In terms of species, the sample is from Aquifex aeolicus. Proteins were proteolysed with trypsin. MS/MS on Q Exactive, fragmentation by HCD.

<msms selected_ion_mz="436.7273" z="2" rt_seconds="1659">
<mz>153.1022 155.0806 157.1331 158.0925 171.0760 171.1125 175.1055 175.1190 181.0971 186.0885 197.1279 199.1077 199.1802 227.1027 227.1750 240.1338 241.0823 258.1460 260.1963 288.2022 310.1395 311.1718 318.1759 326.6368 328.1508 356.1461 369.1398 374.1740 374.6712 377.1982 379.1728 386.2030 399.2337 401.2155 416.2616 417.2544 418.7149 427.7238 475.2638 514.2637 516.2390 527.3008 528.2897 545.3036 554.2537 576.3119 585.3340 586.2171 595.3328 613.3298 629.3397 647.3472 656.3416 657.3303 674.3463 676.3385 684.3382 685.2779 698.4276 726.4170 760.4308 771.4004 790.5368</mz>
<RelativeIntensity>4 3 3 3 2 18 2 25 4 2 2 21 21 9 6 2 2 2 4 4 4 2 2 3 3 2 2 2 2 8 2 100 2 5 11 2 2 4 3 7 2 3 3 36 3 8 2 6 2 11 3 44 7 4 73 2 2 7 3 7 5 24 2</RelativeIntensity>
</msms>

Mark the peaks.
175.1190: y1 +R
288.2022: y2 +L
416.2616: y3 +Q
545.3036: y4 +E
674.3463: y5 +E
771.4004: y6 +P
386.2030: y6++
199.1077: b2 +TP
328.1508: b3 +E
158.0925: y1-NH3
399.2337: y3-NH3
656.3416: y5-H2O
377.1982: y6-H2O++
181.0971: b2-H2O
310.1395: b3-H2O
171.1125: a2
427.7238: prec-H2O++
227.1027: internal PE
356.1461: internal PEE

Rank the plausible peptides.
TPEEQLR (99%)